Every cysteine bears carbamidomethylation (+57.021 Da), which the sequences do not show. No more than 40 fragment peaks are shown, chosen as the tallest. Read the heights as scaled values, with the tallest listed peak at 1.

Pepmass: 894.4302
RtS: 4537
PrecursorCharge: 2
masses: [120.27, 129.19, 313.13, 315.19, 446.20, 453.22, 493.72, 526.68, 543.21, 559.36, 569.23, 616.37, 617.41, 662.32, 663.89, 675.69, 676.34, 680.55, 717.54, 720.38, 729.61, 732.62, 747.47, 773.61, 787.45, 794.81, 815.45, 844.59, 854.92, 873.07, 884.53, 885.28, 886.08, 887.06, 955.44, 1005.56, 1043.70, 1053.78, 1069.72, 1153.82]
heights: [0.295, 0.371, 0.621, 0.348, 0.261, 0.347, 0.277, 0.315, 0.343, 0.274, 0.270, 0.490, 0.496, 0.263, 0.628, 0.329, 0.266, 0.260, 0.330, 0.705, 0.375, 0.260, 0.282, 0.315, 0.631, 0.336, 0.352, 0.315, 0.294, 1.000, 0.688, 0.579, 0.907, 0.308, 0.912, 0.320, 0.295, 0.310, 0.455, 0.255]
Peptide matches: unidentified
Measured neutral mass: 1786.846 Da

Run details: The sample was prepared from Methylorubrum extorquens PA1. Conditions of this sample: strain: PA1; material: bacterial cells. Proteins were cut into peptides with trypsin. Data were collected with HCD fragmentation on Orbitrap Fusion. Expect fragment mass errors of up to 0.5 m/z.